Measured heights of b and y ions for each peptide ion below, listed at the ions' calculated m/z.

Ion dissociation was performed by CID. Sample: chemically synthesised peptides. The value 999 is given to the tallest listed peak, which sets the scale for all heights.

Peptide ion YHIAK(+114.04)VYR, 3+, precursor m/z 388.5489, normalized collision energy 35
175.119 110 y1
219.129 50 y3²⁺
243.129 100 b4²⁺
301.130 350 b2
338.182 889 y2
340.198 460 y4²⁺
364.198 999 b5²⁺
375.716 410 y5²⁺
414.214 639 b3
432.259 490 y6²⁺
437.251 789 y3
485.251 260 b4
495.264 90 b7²⁺
500.788 120 y7²⁺
679.389 30 y4
727.389 40 b5
750.426 20 y5

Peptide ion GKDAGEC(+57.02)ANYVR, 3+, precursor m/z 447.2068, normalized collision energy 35
175.119 140 y1
186.124 120 b2
219.129 50 y3²⁺
274.187 440 y2
276.150 130 y4²⁺
279.630 90 b6²⁺
301.151 40 b3
311.669 80 y5²⁺
359.645 470 b7²⁺
372.188 190 b4
391.684 569 y6²⁺
395.163 539 b8²⁺
429.209 100 b5
437.251 719 y3
456.206 20 y7²⁺
484.716 190 y8²⁺
520.235 100 y9²⁺
533.717 180 b10²⁺
551.294 999 y4
558.252 310 b6
577.748 50 y10²⁺
583.251 80 b11²⁺
622.331 460 y5
641.796 10 y11²⁺
718.282 150 b7
782.361 60 y6
789.320 100 b8
903.362 10 b9

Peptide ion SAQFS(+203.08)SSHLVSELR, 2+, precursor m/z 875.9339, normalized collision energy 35
287.135 120 b3
288.203 749 y2
417.246 190 y3
427.248 20 y7²⁺
434.203 270 b4
470.764 60 y8²⁺
504.278 919 y4
514.280 50 y9²⁺
518.223 40 b8²⁺
603.346 999 y5
624.299 180 b10²⁺
659.336 90 y10²⁺
667.815 140 b11²⁺
716.430 509 y6
724.315 30 b5
732.336 230 b12²⁺
788.878 370 b13²⁺
796.899 280 y12²⁺
811.347 230 b6
832.418 589 y13²⁺
853.489 819 y7
940.521 589 y8
1027.553 689 y9
1035.438 60 b8
1148.522 210 b9
1247.590 619 b10
1317.664 220 y10
1334.622 10 b11
1463.665 370 b12
1464.733 230 y11
1576.749 70 b13

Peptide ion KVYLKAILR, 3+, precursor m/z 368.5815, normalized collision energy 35
175.119 80 y1
201.147 30 y3²⁺
228.171 10 b2
236.666 180 y4²⁺
288.203 380 y2
300.713 40 y5²⁺
316.710 30 b5²⁺
352.229 50 b6²⁺
357.255 290 y6²⁺
391.234 20 b3
401.287 280 y3
408.771 30 b7²⁺
438.787 370 y7²⁺
465.313 10 b8²⁺
472.324 490 y4
488.321 999 y8²⁺
504.318 110 b4
600.419 40 y5
632.413 80 b5
713.503 20 y6

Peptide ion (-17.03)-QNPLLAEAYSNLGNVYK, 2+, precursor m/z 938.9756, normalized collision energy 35
310.176 280 y2
323.135 170 b3
409.245 190 y3
436.219 599 b4
523.287 370 y4
529.269 20 y9²⁺
549.303 889 b5
564.788 30 y10²⁺
580.309 490 y5
620.340 659 b6
629.309 70 y11²⁺
664.828 20 y12²⁺
693.393 300 y6
721.370 30 y13²⁺
749.383 450 b7
777.912 20 y14²⁺
807.436 539 y7
820.420 679 b8
826.438 370 y15²⁺
883.460 80 y16²⁺
894.468 999 y8
983.483 519 b9
1057.531 689 y9
1070.515 240 b10
1128.568 639 y10
1184.558 30 b11
1257.611 719 y11
1297.642 619 b12
1328.648 500 y12
1354.664 280 b13
1441.732 90 y13
1468.707 80 b14
1567.775 599 b15
1730.838 270 b16

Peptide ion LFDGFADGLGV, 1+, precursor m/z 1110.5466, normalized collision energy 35
376.187 30 b3
433.208 20 b4
460.240 20 y5
531.277 90 y6
580.277 60 b5
651.314 60 b6
678.346 20 y7
735.367 90 y8
766.341 220 b7
823.362 150 b8
850.394 60 y9
936.446 999 b9
993.468 300 b10

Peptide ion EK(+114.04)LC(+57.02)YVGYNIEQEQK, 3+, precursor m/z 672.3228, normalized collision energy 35
243.140 20 b3²⁺
275.171 60 y2
372.188 40 b2
387.703 60 y6²⁺
404.214 140 y3
444.725 160 y7²⁺
454.221 170 b6²⁺
482.731 50 b7²⁺
485.272 60 b3
526.256 150 y8²⁺
532.273 170 y4
554.767 280 y9²⁺
564.263 260 b8²⁺
604.301 110 y10²⁺
621.285 350 b9²⁺
645.302 70 b4
661.315 999 y5
677.827 40 b10²⁺
685.833 40 y11²⁺
742.348 200 b11²⁺
765.848 70 y12²⁺
774.399 260 y6
806.377 120 b12²⁺
808.366 80 b5
822.390 60 y13²⁺
870.898 230 b13²⁺
888.442 270 y7
907.434 170 b6
934.928 350 b14²⁺
964.456 60 b7
1051.505 50 y8
1108.527 180 y9
1127.519 50 b8
1241.562 20 b9

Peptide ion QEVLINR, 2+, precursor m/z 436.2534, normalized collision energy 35
258.108 91 b2
289.162 999 y2
307.703 91 y5²⁺
357.177 45 b3
402.246 818 y3
515.330 409 y4
614.398 227 y5

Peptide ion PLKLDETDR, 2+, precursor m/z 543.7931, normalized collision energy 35
175.119 180 y1
211.144 130 b2
226.665 10 b4²⁺
290.146 20 y2
339.239 170 b3
391.194 110 y3
399.224 10 b7²⁺
438.725 999 y7²⁺
452.323 240 b4
456.737 30 b8²⁺
495.267 280 y8²⁺
520.236 310 y4
567.350 170 b5
635.263 559 y5
696.393 70 b6
748.347 979 y6
797.440 10 b7
876.442 559 y7
912.467 210 b8
989.526 60 y8